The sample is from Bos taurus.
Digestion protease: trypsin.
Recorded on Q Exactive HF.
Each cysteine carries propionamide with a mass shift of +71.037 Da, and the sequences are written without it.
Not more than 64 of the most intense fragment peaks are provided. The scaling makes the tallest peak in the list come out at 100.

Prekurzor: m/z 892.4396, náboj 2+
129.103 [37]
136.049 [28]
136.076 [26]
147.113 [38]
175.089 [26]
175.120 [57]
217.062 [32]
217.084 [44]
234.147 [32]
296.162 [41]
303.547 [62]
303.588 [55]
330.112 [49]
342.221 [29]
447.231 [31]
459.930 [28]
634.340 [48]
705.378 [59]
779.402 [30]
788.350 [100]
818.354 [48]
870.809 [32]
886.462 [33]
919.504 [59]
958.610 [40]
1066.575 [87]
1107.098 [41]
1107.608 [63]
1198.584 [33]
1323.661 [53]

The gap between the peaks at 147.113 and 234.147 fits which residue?
The gap equals 87.034 and corresponds to serine (S), which has a residue mass of 87.032.

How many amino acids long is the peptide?
Residues: 17.

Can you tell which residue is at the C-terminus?
It is lysine (K).

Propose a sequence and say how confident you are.
ESMLDAAFTLAAEISSK - high, 99%

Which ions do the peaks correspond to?
129.10 y1-18, 147.11 y1, 217.08 b2, 234.15 y2, 330.11 b3-18, 634.34 y6, 705.38 y7, 919.50 y9, 1066.58 y10, 1323.66 y13

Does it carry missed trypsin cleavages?
Zero.